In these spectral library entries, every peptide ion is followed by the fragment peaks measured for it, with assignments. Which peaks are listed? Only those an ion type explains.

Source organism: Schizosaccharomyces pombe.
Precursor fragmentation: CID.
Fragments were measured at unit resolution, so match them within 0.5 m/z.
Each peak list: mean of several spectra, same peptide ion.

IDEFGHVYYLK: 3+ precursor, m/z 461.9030
201.20 3 a2
229.20 7 b2
440.30 9 y7(2+)
514.00 14 y8(2+)
569.50 46 y9-H2O(2+) or y4-NH3
578.60 45 y9(2+)
586.50 3 y4
627.10 9 y10-H2O(2+)
636.00 100 y10(2+)
685.50 3 y5
Estimated confidence: 99%

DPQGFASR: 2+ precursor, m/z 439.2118
175.20 4 y1
185.10 4 a2
195.10 4 b2-H2O
213.10 7 b2
262.20 15 y2
316.20 5 y3-NH3
323.20 4 b3-H2O
333.20 42 y3
341.20 10 b3
380.10 3 b4-H2O
381.70 37 y7(2+)
398.10 11 b4
430.20 65 precursor-H2O(2+)
480.20 22 y4
481.40 4 y4 iso1
537.30 100 y5
538.30 13 y5 iso1
545.20 15 b5
546.30 3 b5 iso1
616.30 8 b6
648.40 11 y6-NH3
649.40 3 y6-NH3 iso1
665.30 22 y6
666.40 4 y6 iso1
703.30 4 b7
Estimated confidence: 99%